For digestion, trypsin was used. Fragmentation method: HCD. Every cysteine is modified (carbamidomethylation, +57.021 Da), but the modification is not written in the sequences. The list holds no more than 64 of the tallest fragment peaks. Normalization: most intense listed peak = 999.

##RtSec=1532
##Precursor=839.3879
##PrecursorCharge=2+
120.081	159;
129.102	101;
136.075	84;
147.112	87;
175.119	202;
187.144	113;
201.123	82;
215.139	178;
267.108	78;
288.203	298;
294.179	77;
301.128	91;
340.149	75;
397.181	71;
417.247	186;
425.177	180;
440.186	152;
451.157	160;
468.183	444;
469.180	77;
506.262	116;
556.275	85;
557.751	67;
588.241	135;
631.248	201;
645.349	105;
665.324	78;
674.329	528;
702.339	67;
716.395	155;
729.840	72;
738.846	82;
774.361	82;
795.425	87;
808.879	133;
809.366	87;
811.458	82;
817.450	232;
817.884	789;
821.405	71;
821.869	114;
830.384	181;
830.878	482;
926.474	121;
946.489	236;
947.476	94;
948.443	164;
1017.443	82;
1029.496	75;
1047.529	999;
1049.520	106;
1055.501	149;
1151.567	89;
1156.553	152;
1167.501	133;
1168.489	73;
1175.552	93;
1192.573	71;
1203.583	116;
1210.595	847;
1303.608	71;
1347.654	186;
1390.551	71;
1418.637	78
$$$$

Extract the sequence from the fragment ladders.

Charge 2+ and m/z 839.3879 put the neutral mass of the precursor at 1676.761 Da.

The y ladder begins at 19.018 (water plus a proton) and is read from the C-terminus:
y1 175.119: +156.101 = R
y2 288.203: +113.084 = L/I
y3 417.247: +129.044 = E
y5 645.349: +228.102 = a gap, perhaps D + L/I, or E + V, or M + P, or N + N
y6 716.395: +71.046 = A
y7 817.450: +101.055 = T
y8 946.489: +129.039 = E
y9 1047.529: +101.040 = T
y10 1210.595: +163.066 = Y
y11 1347.654: +137.059 = H
Last y ion to MH+: 330.11 = residues left unassigned

The b-ion series, read from the N-terminus, with a start of 1.007 (one proton):
b? 468.183: +467.176 = residues left unassigned
b? 631.248: +163.065 = Y

Partial sequence: {330.11}HYTETA{228.102}ELR. Any L could be I.

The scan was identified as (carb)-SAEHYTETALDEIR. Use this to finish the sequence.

330.11 Da is (carb)-SAE, whose residues add up to 330.118.
228.102 Da is LD, whose residues add up to 228.111.
Whole peptide: calculated 1676.764 Da, measured 1676.761.

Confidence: 99%
Fragment assignments: 1047.529 -> y9; 1210.595 -> y10; 674.329 -> y11 2+; 830.878 -> precursor-NH3 2+; 468.183 -> b4; 288.203 -> y2; 946.489 -> y8; 817.450 -> y7; 175.119 -> y1; 631.248 -> b5; 1347.654 -> y11; 417.247 -> y3; 830.384 -> precursor-H2O 2+; 716.395 -> y6; 440.186 -> a4; 645.349 -> y5; 301.128 -> HY internal; 136.075 -> Y immonium; 738.846 -> y12 2+; 774.361 -> y13 2+; 665.324 -> y11-H2O 2+; 267.108 -> EH internal; 729.840 -> y12-H2O 2+; 1192.573 -> y10-H2O